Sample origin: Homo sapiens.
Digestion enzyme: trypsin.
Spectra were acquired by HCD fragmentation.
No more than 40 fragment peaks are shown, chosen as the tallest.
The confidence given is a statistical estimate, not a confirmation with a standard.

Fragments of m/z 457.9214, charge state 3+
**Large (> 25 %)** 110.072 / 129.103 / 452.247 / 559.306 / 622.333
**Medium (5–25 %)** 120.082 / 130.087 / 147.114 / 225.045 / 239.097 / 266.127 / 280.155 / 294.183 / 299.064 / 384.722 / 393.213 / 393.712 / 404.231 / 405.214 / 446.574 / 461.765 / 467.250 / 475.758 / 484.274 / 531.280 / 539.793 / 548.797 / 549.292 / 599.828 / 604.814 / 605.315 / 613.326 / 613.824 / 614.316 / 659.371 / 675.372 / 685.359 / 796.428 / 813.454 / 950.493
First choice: KFRPFHHQFK
Estimated confidence: firm, 99%
Runners-up: n/a
Molecular formula: C67H94N20O12; Theoretical neutral mass: 1370.7360 Da; Explained intensity: 80%; Cleavages seen: 6 of 9; Protein match: Protein DBF4 homolog B (DBF4B, Q8NFT6); Protein's organism: Homo sapiens; Observed mass: 1370.742 Da; Order not fixed by the main ion series: R3-H6
Peak identities: precursor-NH3+++ (452.247), y9++ (622.333), y1-H2O (129.103), immonium H (110.072), y4 (559.306), b8-NH3++ (531.280), y9-NH3++ (613.824), y1 (147.114), b7++ (475.758), y1-NH3 (130.087), b6-NH3 (796.428), b8++ (539.793), immonium F (120.082), y4++ (280.155), y2 (294.183), internal HQ (266.127), b7-NH3++ (467.250), b6 (813.454), y3-H2O (404.231), y3-NH3 (405.214), b9-NH3++ iso1 (605.315), b9++ (613.326), y8++ (548.797), b9-NH3++ (604.814), b5-NH3 (659.371)